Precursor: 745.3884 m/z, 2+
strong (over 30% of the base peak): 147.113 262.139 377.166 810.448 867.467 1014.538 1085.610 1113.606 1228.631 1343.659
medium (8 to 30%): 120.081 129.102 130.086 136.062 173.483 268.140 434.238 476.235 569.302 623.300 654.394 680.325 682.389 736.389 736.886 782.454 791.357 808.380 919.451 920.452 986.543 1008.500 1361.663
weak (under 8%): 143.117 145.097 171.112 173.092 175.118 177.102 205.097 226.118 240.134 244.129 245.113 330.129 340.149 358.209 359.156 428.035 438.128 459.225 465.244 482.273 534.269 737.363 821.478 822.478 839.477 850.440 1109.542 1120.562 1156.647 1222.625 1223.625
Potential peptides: {"[Gln->pyro-Glu]-QRLTSIQGFVDDK": 0.99}
PTMs: cyclisation to pyroglutamate on the N-terminus
Elemental formula: C65H104N18O22
Calculated monoisotopic mass: 1488.7573 Da
Bonds covered: 11 of 12
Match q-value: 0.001
Protein's organism: Alicyclobacillus acidoterrestris
Order taken from the database: Q1-R2
Peak annotations: 120.081 is Imm-F; 129.102 is y1-H2O; 130.086 is y1-NH3; 147.113 is y1; 177.102 is GF-CO internal; 205.097 is GF internal; 244.129 is y2-H2O; 245.113 is y2-NH3; 262.139 is y2; 268.140 is b2; 330.129 is VDD internal; 359.156 is y3-H2O; 377.166 is y3; 434.238 is b8^2; 465.244 is b4-NH3; 476.235 is y4; 482.273 is b4; 569.302 is b5; 623.300 is y5; 654.394 is a6; 680.325 is y6; 682.389 is b6; 782.454 is a7; 791.357 is y7-NH3; 808.380 is y7; 810.448 is b7; 839.477 is a8; 850.440 is b8-NH3; 867.467 is b8; 986.543 is a9; 1008.500 is y9; 1014.538 is b9; 1085.610 is a10; 1109.542 is y10; 1113.606 is b10; 1222.625 is y11; 1223.625 is y11 isotope; 1228.631 is b11; 1343.659 is b12

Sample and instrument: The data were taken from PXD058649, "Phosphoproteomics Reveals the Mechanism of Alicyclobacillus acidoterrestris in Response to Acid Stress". Sample: Alicyclobacillus acidoterrestris. Conditions of this sample: material: cells; medium: AAM medium. Proteins were proteolysed with trypsin. These are HCD spectra acquired on Q Exactive HF.